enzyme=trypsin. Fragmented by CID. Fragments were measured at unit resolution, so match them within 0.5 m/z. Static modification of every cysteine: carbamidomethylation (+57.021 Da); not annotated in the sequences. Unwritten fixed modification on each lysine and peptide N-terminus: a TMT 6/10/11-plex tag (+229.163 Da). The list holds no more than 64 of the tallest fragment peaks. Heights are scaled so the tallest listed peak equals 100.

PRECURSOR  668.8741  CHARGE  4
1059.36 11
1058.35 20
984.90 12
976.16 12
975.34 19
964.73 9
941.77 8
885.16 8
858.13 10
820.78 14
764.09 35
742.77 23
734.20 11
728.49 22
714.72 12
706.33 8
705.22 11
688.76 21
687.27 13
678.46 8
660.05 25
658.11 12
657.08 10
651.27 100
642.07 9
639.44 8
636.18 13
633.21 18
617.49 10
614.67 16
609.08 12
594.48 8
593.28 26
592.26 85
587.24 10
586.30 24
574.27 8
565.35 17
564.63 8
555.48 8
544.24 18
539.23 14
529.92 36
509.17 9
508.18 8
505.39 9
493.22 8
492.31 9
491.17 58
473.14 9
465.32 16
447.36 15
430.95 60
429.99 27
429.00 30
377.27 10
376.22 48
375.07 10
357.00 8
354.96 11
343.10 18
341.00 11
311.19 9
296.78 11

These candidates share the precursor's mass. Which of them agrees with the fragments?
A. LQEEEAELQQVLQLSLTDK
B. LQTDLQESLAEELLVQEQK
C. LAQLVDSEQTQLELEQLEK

Final answer: A, LQEEEAELQQVLQLSLTDK. The counts of b and y ions that match are 10 for A, 6 for B and 3 for C.

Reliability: 0.99
Peak labels: 343.10 [b1], 376.22 [y1], 377.27 [y1 iso1], 473.14 [y2-H2O], 491.17 [y2], 492.31 [y2 iso1], 529.92 [b7^2+], 592.26 [y3], 593.28 [y3 iso1], 678.46 [y10-H2O^2+], 687.27 [y10^2+ or y4-H2O], 705.22 [y4 or b10-H2O^2+], 764.09 [b11^2+], 1058.35 [b7], 1059.36 [b7 iso1]